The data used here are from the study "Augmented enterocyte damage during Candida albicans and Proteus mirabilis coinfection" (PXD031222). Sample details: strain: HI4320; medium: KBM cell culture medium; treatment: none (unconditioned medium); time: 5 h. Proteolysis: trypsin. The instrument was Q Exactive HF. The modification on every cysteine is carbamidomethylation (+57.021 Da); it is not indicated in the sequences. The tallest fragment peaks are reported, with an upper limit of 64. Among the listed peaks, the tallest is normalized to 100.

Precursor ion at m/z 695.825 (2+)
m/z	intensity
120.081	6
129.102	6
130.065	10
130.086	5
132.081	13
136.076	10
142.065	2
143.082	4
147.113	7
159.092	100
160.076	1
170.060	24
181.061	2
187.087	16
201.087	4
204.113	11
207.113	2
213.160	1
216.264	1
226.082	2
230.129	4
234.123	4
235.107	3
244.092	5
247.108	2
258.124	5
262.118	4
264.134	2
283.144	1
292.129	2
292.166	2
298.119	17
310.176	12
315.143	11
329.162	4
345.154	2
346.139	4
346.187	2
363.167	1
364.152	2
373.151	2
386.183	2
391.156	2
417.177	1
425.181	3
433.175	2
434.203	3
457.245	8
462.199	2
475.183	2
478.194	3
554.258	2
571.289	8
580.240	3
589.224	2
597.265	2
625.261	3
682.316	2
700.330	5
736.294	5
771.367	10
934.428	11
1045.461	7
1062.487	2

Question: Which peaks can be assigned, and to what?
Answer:
y1: 147.11
y2: 310.18
y3: 457.25
y4: 571.29
y5: 700.33
y6: 771.37
y6²⁺: 386.18
y7: 934.43
y8: 1062.49
b2: 143.08
b3: 329.16
y1-H2O: 129.10
y1-NH3: 130.09
y2-H2O: 292.17
y4-NH3: 554.26
y5-H2O: 682.32
y8-NH3: 1045.46
int(AE): 201.09
int(YA-CO): 207.11
int(EN-H2O): 226.08
int(AW-CO): 230.13
int(NF-CO): 234.12
int(YA): 235.11
int(EN): 244.09
int(AW): 258.12
int(NF): 262.12
int(QY-CO): 264.13
int(QY): 292.13
int(WQ): 315.14
int(YAE-H2O): 346.14
int(QYA): 363.17
int(YAE): 364.15
int(NFY): 425.18
int(AENF): 462.20
int(YAEN): 478.19
imm(F): 120.08
imm(Y): 136.08
imm(W): 159.09

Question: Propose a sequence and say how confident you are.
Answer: AAWQYAENFYK
Estimated confidence: 99%
Runners-up: n/a